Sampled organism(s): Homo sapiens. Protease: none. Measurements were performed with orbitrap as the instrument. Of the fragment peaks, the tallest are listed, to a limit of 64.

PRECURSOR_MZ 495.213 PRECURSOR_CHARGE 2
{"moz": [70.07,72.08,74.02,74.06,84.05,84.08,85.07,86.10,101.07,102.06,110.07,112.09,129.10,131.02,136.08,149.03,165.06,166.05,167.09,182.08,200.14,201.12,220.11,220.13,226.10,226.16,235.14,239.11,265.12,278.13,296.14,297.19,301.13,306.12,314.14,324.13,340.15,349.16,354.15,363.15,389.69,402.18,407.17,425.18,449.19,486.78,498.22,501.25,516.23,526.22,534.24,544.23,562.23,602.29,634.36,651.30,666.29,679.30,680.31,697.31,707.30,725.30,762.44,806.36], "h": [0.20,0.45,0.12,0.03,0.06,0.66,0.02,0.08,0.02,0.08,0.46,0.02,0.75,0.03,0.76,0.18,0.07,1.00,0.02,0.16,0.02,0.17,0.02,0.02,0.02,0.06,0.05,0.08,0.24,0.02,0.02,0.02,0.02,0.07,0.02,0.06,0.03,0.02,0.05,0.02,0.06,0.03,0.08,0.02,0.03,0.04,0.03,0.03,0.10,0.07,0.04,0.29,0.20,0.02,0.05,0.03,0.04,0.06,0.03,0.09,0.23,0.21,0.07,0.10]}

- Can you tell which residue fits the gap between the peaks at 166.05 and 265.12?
  With a residue mass of 99.07, valine (V) matches the gap of 99.07.

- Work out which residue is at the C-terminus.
  Methionine (M)

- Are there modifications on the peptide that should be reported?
  Yes, namely oxidation on M8.

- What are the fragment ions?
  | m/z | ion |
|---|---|
| 166.05 | y1 |
| 265.12 | y2 |
| 666.29 | y5 |
| 402.18 | y6^2+ |
| 324.13 | b3 |
| 425.18 | b4 |
| 562.23 | b5 |
| 725.30 | b6 |
| 363.15 | b6^2+ |
| 201.12 | y2-CH4SO |
| 501.25 | y4-CH4SO |
| 602.29 | y5-CH4SO |
| 306.12 | b3-H2O |
| 407.17 | b4-H2O |
| 544.23 | b5-H2O |
| 707.30 | b6-H2O |
| 354.15 | b6-H2O^2+ |
| 806.36 | b7-H2O |
| 102.06 | a1 |
| 296.14 | a3 |
| 534.24 | a5 |
| 697.31 | a6 |
| 239.11 | HT internal |
| 301.13 | HY internal |
| 72.08 | immonium V |
| 74.06 | immonium T |
| 84.05 | immonium E-H2O |
| 110.07 | immonium H |
| 136.08 | immonium Y |

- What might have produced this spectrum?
  - EGHTHYVM[Oxidation] (99%)

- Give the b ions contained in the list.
  b3, b4, b5 and b6.

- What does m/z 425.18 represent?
  What appears at m/z 425.18 is b4, namely the first 4 residues (EGHT), charge 1+.

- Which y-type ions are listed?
  y1, y2, y5 and y6.

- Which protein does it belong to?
  Coatomer subunit beta' (COPB2, P35606), residues 139 to 146.